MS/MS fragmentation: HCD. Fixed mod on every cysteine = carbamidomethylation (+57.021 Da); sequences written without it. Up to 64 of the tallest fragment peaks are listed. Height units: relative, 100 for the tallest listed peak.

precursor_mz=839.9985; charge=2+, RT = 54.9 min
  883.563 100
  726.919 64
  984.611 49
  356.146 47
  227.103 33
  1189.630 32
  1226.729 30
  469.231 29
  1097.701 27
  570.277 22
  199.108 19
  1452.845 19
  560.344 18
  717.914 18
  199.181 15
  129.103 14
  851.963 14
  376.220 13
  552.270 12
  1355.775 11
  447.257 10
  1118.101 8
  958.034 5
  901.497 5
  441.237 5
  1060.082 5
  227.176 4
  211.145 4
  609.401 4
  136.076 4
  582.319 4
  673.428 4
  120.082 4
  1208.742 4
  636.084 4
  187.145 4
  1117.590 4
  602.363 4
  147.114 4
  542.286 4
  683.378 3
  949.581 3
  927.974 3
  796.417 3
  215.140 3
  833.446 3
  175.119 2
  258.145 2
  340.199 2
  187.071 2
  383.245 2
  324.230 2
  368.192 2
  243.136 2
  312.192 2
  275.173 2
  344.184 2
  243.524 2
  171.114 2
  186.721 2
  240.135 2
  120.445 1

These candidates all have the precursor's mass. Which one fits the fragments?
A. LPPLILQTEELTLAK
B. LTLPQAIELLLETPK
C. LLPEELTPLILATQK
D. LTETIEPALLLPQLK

LLPEELTPLILATQK, listed as C.

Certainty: 0.90
Interpreted peaks: y1+ (147.114) | y2+ (275.173) | y3+ (376.220) | y4+ (447.257) | y5+ (560.344) | y6+ (673.428) | y8+ (883.563) | y9+ (984.611) | y10+ (1097.701) | y11+ (1226.729) | y12+ (1355.775) | y13+ (1452.845) | y13++ (726.919) | b2+ (227.176) | b3+ (324.230) | b5+ (582.319) | y1-H2O+ (129.103) | y2-NH3+ (258.145) | y11-H2O+ (1208.742) | y13-H2O++ (717.914) | a2+ (199.181) | internal-TP-CO (171.114) | internal-LT-CO (187.145) | internal-TP (199.108) | internal-LP (211.145) | internal-LT (215.140) | internal-PE (227.103) | internal-EL (243.136) | internal-LTP (312.192) | internal-ELT (344.184) | internal-PEE (356.146) | internal-ELTP (441.237) | internal-LPEE (469.231) | internal-PEELT (570.277) | internal-PLILAT (609.401)